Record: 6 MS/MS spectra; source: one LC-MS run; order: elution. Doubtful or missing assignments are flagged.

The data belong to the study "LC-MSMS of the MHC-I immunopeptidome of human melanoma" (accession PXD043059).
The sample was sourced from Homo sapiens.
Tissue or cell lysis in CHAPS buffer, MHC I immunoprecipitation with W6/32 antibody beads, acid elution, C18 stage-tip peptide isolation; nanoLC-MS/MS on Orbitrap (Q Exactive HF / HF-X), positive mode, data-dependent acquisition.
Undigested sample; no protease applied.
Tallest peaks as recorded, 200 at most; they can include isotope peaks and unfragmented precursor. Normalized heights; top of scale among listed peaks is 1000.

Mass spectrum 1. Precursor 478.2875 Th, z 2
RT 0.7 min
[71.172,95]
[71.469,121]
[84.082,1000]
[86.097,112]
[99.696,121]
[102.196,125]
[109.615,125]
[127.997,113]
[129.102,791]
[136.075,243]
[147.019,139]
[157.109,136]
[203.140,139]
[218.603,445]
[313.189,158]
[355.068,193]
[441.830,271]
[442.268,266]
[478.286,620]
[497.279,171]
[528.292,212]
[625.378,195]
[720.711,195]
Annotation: none
Likeliest peptide: not identified
Measured neutral mass: 954.560 Da

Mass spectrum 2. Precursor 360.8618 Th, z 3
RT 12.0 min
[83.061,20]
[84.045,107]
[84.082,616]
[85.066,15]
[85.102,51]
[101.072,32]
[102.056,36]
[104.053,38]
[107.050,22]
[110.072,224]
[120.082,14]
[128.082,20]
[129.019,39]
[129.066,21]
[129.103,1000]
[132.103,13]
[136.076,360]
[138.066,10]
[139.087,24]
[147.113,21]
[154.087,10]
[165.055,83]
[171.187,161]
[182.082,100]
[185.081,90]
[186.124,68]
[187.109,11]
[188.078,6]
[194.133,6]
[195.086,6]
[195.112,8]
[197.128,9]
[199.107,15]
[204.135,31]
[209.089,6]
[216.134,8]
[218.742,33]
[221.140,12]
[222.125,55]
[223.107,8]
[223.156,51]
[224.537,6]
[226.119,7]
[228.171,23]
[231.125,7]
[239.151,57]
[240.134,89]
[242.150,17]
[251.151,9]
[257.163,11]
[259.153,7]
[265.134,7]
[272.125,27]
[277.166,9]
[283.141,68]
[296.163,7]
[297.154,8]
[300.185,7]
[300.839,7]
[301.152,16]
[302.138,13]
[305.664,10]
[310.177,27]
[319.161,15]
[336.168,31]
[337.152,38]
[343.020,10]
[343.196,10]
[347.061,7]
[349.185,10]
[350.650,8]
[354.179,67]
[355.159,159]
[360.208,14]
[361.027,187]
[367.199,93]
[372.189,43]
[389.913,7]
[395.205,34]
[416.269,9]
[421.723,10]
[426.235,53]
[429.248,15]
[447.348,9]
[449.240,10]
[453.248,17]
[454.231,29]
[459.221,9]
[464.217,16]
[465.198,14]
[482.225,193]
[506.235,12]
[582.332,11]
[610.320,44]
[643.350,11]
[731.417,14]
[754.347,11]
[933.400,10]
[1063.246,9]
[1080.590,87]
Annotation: 182.082 (y(1)) | 310.177 (y(2)) | 367.199 (y(3)) | 482.225 (y(4)) | 610.320 (y(5)) | 305.664 (y(5)^2) | 257.163 (b(2)) | 372.189 (b(3)) | 464.217 (y(4)-H2O) | 465.198 (y(4)-NH3) | 297.154 (y(5)-NH3^2) | 239.151 (b(2)-H2O) | 240.134 (b(2)-NH3) | 354.179 (b(3)-H2O) | 355.159 (b(3)-NH3) | 453.248 (b(4)-H2O) | 454.231 (b(4)-NH3) | 582.332 (b(5)-NH3) | 101.072 (a(1)) | 301.152 (internal KDG) | 343.196 (internal KDV) | 429.248 (internal KDGK) | 84.045 (imm(Q-NH3)) | 84.082 (imm(K-NH3)) | 136.076 (imm(Y))
Likeliest peptide: QKDVKDGKY
Probability: 0.99
Calculated mass: 1079.5611 Da; Matched intensity: 41%; Measured neutral mass: 1079.564 Da

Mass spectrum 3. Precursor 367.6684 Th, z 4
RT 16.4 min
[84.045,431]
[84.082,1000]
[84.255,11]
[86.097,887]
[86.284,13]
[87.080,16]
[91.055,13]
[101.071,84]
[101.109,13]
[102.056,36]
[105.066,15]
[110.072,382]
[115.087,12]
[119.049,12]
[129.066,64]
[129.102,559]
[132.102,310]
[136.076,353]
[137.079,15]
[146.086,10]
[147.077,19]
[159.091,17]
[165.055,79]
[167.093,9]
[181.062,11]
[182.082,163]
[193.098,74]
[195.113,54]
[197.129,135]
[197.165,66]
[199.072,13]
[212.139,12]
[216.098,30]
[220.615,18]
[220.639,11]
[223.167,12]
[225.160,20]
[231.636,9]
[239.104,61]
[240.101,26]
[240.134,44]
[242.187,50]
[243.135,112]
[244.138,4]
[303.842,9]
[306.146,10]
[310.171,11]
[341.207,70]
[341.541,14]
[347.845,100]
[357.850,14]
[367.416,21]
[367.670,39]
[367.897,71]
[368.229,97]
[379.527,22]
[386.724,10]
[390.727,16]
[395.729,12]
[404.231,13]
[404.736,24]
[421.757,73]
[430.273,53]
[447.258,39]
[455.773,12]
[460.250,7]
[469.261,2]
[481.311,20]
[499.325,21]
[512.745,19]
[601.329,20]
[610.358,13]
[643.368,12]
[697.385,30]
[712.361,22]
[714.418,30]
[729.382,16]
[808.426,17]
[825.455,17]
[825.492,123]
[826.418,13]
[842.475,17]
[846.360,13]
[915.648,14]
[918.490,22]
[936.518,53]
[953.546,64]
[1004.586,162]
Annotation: none
Likeliest peptide: no confident match
Measured neutral mass: 1466.644 Da

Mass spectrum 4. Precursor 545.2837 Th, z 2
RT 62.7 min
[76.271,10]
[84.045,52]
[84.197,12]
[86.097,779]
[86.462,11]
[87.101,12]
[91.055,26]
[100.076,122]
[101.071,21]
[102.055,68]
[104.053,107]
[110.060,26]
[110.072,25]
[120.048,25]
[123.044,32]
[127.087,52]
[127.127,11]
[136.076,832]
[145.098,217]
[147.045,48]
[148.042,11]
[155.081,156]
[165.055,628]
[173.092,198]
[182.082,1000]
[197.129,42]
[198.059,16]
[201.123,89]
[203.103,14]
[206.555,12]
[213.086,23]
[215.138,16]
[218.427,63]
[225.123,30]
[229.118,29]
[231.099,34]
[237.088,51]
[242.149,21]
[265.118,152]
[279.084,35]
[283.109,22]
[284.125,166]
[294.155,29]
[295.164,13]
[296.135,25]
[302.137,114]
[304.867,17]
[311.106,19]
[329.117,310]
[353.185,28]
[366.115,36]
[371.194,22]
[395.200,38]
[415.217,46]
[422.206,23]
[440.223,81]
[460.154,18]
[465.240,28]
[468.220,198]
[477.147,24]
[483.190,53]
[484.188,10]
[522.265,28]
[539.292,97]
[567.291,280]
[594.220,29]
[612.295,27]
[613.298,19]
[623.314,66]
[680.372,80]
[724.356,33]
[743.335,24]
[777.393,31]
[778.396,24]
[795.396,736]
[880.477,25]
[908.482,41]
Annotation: 182.082 (y(1)) | 295.164 (y(2)) | 173.092 (b(2)) | 468.220 (b(5)) | 567.291 (b(6)) | 680.372 (b(7)) | 795.396 (b(8)) | 908.482 (b(9)) | 371.194 (y(6)-H2O^2) | 155.081 (b(2)-H2O) | 777.393 (b(8)-H2O) | 145.098 (a(2)) | 440.223 (a(5)) | 539.292 (a(6)) | 201.123 (internal ID-CO) | 203.103 (internal TT) | 229.118 (internal ID) | 294.155 (internal GHV) | 296.135 (internal TGH) | 395.200 (internal TGHV) | 86.097 (imm(L/I)) | 110.072 (imm(H)) | 136.076 (imm(Y)) | 87.101 (imm(L/I)+i) | 778.396 (b(8)-H2O+i)
Likeliest peptide: ATTGHVIDIY
Probability: 0.95
Calculated mass: 1088.5502 Da; Matched intensity: 63%; Measured neutral mass: 1088.553 Da

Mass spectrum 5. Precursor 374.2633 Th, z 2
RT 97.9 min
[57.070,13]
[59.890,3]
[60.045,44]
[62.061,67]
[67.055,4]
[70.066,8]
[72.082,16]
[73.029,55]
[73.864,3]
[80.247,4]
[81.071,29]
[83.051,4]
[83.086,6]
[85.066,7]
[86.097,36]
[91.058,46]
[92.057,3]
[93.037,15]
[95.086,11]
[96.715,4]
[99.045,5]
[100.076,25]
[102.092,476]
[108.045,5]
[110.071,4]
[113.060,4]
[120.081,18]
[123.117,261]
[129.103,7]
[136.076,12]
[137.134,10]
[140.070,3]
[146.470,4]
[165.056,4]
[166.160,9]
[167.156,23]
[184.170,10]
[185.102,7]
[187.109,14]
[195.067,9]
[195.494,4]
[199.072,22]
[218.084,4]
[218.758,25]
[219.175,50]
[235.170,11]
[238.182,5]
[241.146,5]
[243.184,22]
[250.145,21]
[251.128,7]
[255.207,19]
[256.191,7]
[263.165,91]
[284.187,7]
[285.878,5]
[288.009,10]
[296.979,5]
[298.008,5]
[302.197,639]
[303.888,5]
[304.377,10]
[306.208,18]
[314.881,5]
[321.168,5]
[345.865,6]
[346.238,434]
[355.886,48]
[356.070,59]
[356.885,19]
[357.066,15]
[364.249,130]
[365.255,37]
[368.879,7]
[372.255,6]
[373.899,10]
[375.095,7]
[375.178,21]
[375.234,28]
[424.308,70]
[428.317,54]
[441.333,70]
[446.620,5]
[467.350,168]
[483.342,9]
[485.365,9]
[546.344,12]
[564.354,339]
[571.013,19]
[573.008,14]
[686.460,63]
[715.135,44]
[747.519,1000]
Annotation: none
Likeliest peptide: not identified
Measured neutral mass: 746.512 Da

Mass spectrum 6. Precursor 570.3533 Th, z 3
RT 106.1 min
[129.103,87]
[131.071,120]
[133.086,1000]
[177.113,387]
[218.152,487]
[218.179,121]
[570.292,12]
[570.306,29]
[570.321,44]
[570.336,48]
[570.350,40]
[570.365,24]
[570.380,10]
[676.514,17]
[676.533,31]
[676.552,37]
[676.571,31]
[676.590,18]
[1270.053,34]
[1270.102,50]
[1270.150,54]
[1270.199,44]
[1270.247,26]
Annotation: none
Likeliest peptide: no peptide assigned
Measured neutral mass: 1708.038 Da